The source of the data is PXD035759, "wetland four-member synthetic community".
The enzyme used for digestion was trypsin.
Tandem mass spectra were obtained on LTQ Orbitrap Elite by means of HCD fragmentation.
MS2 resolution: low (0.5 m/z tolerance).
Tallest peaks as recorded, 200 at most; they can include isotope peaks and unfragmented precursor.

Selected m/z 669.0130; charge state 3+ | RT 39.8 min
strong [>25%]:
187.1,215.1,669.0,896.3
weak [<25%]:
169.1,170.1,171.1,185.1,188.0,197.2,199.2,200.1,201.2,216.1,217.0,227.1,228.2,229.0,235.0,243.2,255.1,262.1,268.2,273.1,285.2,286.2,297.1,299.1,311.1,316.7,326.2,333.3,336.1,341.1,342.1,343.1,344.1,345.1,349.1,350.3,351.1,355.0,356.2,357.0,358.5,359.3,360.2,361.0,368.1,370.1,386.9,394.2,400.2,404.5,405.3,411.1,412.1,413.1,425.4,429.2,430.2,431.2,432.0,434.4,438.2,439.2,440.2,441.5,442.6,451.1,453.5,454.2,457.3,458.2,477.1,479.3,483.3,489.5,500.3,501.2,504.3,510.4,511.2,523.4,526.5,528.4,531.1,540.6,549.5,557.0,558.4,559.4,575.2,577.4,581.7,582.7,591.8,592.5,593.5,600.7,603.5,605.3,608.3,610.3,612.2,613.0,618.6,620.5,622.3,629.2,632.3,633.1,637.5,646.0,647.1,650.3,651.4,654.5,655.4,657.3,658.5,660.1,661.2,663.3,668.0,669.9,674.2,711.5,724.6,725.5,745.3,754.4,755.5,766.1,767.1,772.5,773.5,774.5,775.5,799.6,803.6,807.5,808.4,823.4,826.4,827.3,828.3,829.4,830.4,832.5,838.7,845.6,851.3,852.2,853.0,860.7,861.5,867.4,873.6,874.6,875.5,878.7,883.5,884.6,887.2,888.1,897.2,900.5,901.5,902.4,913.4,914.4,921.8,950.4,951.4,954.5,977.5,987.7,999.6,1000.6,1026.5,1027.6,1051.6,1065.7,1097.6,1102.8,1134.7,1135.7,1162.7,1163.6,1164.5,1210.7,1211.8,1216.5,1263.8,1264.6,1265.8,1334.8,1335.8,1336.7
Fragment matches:
430.2 y4
558.4 y5 +K
772.5 y7 +DV
900.5 y8 +Q
999.6 y9 +V
1162.7 y10 +Y
1263.8 y11 +T
1334.8 y12 +A
860.7 y16++
896.3 y17++ +A
215.1 b2 +DV
286.2 b3 +A
343.1 b4 +G
457.3 b5 +N
887.2 y17-H2O++
440.2 b5-NH3
187.1 a2
724.6 y13++ or b14++
559.4 y5 13C
773.5 y7 13C
901.5 y8 13C
1000.6 y9 13C
1264.6 y11 13C
Top candidate: DVAGNTLATYVQDVKPAKD
ID confidence: 99%
Other possibilities: none in contention
Formula: C87H141N23O31
Precursor mass error: +0.4 ppm
Matched intensity: 34%
Bond coverage: 12 of 18
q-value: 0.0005
Protein: SLH domain-containing protein (Ccel_3398, B8I1Q1)
Residues: 749-767
Precursor neutral mass: 2004.017 Da
Residues the ladder does not order: D1-V2, T6-L7, D13-V14, P16-D19